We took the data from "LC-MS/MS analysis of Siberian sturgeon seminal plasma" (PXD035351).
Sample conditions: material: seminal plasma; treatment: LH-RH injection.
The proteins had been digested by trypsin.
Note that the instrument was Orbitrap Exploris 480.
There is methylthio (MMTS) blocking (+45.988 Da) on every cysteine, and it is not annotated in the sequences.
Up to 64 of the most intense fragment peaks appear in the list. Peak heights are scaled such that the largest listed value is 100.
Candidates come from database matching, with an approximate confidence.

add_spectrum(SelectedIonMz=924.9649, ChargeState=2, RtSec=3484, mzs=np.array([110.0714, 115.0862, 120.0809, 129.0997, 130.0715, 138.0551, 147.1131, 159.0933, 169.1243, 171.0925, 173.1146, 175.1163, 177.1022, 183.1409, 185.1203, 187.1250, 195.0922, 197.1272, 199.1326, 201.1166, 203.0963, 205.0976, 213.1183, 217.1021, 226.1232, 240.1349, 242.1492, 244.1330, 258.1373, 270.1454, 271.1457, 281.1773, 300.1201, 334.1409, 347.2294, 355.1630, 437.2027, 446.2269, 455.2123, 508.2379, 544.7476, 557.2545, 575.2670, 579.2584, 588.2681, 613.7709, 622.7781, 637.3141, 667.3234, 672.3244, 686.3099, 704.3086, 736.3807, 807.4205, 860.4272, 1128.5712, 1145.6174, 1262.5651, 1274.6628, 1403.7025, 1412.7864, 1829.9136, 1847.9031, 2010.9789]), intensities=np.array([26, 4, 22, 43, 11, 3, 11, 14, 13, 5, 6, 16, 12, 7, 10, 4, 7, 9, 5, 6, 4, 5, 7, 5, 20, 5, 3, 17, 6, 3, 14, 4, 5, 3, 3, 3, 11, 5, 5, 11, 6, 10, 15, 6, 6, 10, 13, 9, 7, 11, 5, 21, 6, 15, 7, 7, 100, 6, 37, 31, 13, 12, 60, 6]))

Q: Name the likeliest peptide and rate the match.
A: TTDKEEPLQAVTVCLR [almost certain]

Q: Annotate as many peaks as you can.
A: 175.1163 (y1), 300.1201 (b3-H2O), 437.2027 (y3), 446.2269 (b4), 557.2545 (b5-H2O), 575.2670 (b5), 637.3141 (y5), 686.3099 (b6-H2O), 704.3086 (b6), 736.3807 (y6), 807.4205 (y7), 1128.5712 (y10-NH3), 1145.6174 (y10), 1274.6628 (y11), 1403.7025 (y12)

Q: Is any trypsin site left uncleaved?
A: The missed-cleavage count is 1, with no cut after K4.

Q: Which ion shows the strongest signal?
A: The m/z 1145.6174 peak is y10, meaning the last 10 residues (PLQAVTVCLR), charge 1+.

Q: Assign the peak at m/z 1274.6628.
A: m/z 1274.6628 corresponds to y11, i.e. the last 11 residues (EPLQAVTVCLR), charge 1+.